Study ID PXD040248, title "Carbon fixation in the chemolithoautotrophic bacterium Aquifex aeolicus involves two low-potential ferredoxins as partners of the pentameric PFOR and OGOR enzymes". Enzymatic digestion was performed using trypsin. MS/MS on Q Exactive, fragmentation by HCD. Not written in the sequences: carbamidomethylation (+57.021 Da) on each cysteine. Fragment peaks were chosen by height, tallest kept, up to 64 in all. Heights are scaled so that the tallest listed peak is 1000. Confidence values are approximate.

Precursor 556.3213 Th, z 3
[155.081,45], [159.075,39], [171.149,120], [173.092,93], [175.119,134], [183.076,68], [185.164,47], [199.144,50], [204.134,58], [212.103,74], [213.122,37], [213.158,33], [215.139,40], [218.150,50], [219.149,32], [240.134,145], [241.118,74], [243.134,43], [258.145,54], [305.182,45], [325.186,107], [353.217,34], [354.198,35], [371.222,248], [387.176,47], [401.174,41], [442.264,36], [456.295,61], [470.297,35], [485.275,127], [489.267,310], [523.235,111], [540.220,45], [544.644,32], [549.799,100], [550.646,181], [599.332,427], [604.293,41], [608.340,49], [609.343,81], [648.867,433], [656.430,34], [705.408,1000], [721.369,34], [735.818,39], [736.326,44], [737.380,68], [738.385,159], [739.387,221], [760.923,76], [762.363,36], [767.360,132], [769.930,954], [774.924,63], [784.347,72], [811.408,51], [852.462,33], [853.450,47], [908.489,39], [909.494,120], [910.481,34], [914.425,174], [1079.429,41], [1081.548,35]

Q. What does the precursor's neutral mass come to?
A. In daltons, 1665.942, from (m/z − 1.00728) × 3.

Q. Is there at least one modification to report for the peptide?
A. Modifications to report: none.

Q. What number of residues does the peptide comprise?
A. Its length is 14 residues.

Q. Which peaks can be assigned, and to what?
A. 175.12 = y1 +R, 456.30 = y4 +PIA, 485.28 = y8++, 549.80 = y9++ +E, 599.33 = y10++ +V, 648.87 = y11++ +V, 705.41 = y12++ +L, 769.93 = y13++ +E, 258.15 = b2 +KE, 470.30 = b4 +LV, 852.46 = y7-H2O, 853.45 = y7-NH3, 760.92 = y13-H2O++, 240.13 = b2-H2O, 241.12 = b2-NH3, 353.22 = b3-H2O, 354.20 = b3-NH3, 909.49 = b8-NH3, 550.65 = precursor-NH3+++, 171.15 = int(VV-CO), 185.16 = int(LV-CO), 199.14 = int(VV), 213.16 = int(LV), 215.14 = int(EL-CO), 243.13 = int(EL)

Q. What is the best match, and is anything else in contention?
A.
  KELVVEVEERPIAR (confidence 99%)

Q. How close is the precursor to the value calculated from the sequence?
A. Calculation gives m/z 556.3211, hence an error of +0.4 ppm.